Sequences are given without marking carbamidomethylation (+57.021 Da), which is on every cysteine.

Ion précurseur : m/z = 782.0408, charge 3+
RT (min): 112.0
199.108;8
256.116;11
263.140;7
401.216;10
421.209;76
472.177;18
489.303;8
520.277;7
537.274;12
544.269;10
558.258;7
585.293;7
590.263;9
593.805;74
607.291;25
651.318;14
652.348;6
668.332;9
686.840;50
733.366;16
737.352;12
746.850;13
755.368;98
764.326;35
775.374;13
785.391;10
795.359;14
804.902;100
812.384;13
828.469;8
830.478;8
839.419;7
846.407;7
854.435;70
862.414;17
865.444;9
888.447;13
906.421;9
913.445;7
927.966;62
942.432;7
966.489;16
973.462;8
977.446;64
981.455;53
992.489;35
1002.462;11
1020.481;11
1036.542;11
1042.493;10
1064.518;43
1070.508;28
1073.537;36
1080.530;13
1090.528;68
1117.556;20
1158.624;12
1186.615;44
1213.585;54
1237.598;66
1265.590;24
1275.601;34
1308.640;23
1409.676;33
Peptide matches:
1) DTGSEFVVHADVPGMDRENLR	99%
Modifications: none; Formula: C98H154N30O35S; Theoretical neutral mass: 2343.0914 Da; Error: +3.9 ppm; Bonds covered: 10 of 20; Taxon: Toxoplasma gondii; Order taken from the database: D1-T2, G3-S4, P13-R21
Marked peaks:
199.108;8 n/a
256.116;11 n/a
263.140;7 n/a
401.216;10 n/a
421.209;76 n/a
472.177;18 n/a
489.303;8 n/a
520.277;7 n/a
537.274;12 n/a
544.269;10 y9^2
558.258;7 n/a
585.293;7 y10-NH3^2
590.263;9 n/a
593.805;74 y10^2
607.291;25 n/a
651.318;14 y11^2
652.348;6 n/a
668.332;9 n/a
686.840;50 y12^2
733.366;16 n/a
737.352;12 n/a
746.850;13 y13-NH3^2
755.368;98 y13^2
764.326;35 n/a
775.374;13 n/a
785.391;10 y6-NH3
795.359;14 n/a
804.902;100 y14^2
812.384;13 n/a
828.469;8 n/a
830.478;8 n/a
839.419;7 n/a
846.407;7 n/a
854.435;70 y15^2
862.414;17 n/a
865.444;9 n/a
888.447;13 n/a
906.421;9 n/a
913.445;7 n/a
927.966;62 y16^2
942.432;7 n/a
966.489;16 n/a
973.462;8 y8-NH3
977.446;64 n/a
981.455;53 n/a
992.489;35 y17^2
1002.462;11 n/a
1020.481;11 n/a
1036.542;11 n/a
1042.493;10 n/a
1064.518;43 y19^2
1070.508;28 y9-NH3
1073.537;36 n/a
1080.530;13 n/a
1090.528;68 n/a
1117.556;20 n/a
1158.624;12 n/a
1186.615;44 y10
1213.585;54 n/a
1237.598;66 n/a
1265.590;24 n/a
1275.601;34 n/a
1308.640;23 n/a
1409.676;33 n/a

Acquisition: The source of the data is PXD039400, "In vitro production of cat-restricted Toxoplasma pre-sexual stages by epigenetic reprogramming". Species listed for the study: Homo sapiens and Toxoplasma gondii RH. Experimental condition: strain: RH AP2XII-1 mAID / AP2XI-2 mAID; material: infected human foreskin fibroblast cells; genotype: AP2XII-1 and AP2XI-2 conditional double knockdown (auxin-inducible degron); treatment: indole-3-acetic acid (AP2 depletion); time: 48 h; medium: DMEM with 10% fetal bovine serum. Digested with trypsin. The mass spectrometer used for acquisition was Q Exactive HF.